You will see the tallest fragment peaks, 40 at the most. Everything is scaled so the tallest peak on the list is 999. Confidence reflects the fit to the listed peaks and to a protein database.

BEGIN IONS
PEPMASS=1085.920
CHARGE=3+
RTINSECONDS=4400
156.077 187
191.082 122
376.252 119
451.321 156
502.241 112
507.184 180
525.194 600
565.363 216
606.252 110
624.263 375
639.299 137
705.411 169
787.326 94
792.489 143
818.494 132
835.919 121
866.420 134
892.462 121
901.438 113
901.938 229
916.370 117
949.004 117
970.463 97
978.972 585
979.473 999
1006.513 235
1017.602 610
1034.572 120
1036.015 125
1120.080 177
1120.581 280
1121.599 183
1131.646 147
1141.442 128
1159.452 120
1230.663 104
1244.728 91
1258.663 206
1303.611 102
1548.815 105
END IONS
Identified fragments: {"451.321": "y1 +K[+304.2071]", "565.363": "y2 +N", "792.489": "y4 +NI", "1017.602": "y6 +PQ", "1131.646": "y7 +N", "1244.728": "y8 +L", "376.252": "b1 +[+304.2071]-A", "705.411": "b4 +LSE", "818.494": "b5 +I", "1034.572": "b7 +SE", "1121.599": "b8 +S", "1258.663": "b9 +H", "835.919": "b13(2+)", "892.462": "b14(2+) +L", "949.004": "b15(2+) +L", "1006.513": "b16(2+) +D", "1120.080": "b18(2+) +LN", "1230.663": "a9", "1120.581": "b18(2+) iso1"}
Proposed peptide: [+304.2071]-ALSEISESHPNSNLLDLNPQNINK[+304.2071] - 99%
Theoretical neutral mass: 3254.7392 Da | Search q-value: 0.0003 | Taxon: Mus musculus | Measured neutral mass: 3254.738 Da | Cleavage: one end was not made by the enzyme

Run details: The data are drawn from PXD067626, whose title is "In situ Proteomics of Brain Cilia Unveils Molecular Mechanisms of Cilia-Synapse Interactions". Taxon: Mus musculus. Recorded for this sample: extract: streptavidin-enriched biotinylated proteins; fraction: fraction 6. The protease used was trypsin. These are HCD spectra.